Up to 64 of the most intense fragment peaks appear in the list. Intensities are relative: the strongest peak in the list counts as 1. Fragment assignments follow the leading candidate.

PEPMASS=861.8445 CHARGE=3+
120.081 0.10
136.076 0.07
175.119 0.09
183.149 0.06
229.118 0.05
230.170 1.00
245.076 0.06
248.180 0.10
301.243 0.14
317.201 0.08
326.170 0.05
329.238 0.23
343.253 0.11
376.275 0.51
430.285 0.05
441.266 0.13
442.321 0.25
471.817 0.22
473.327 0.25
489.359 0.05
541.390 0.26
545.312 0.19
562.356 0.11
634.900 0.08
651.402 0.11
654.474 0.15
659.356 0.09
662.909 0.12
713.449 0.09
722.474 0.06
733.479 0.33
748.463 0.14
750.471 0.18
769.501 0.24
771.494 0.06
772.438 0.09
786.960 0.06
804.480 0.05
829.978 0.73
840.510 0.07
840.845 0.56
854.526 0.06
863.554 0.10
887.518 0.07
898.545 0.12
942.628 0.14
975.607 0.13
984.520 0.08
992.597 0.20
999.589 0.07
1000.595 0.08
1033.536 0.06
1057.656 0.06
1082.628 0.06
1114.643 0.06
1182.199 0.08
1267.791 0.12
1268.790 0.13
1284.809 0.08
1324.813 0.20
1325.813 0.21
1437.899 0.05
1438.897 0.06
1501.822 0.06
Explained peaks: y1 +K[TMT6plex] 376.275, y2 +P 473.327, y6 942.628, y6++ 471.817, y7 +D 1057.656, y9 +PL 1267.791, y10 +G 1324.813, y10++ 662.909, y11 +I 1437.899, b1 +[TMT6plex]-V 329.238, b2 +I 442.321, b3 +V 541.390, b4 +L 654.474, b5 +D 769.501, b6 +E 898.545, b7 +T 999.589, y4-NH3 713.449, b8-CH4SO 1082.628, a1 301.243, p-CH4SO+++ 840.510, internal PLD 326.170, whole tag 230.170, b7 iso1 1000.595, y9 iso1 1268.790, y10 iso1 1325.813, y11 iso1 1438.897
Candidates:
1) [TMT6plex]-VIVLDETM[Oxidation]IGPLDLVTRPK[TMT6plex]: almost certain, 99%
Modified residues: a TMT 6/10/11-plex tag on the N-terminus, oxidation on M8 and a TMT 6/10/11-plex tag on K19
Formula: C111[13C]8H205N25[15N]2O33S
Monoisotopic mass: 2582.5123 Da
Error: -0.2 ppm
Protein match: Vacuolar protein sorting-associated protein 33A (car, Q9Y1I2)
Location: 37-55
Species: Drosophila melanogaster
Measured neutral mass: 2582.512 Da
Order not fixed by the main ion series: P11-L12, L14-R17

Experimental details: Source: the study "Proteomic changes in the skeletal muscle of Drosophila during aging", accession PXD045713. Organism(s): Drosophila melanogaster. Conditions of this sample: run type: fraction series; strain: w1118; material: thorax (skeletal muscle), male; mixed conditions: age 1 week and 8 weeks; fraction: 8. Proteins were proteolysed with trypsin. The fragmentation method was HCD, and the measurements were made on Orbitrap Fusion.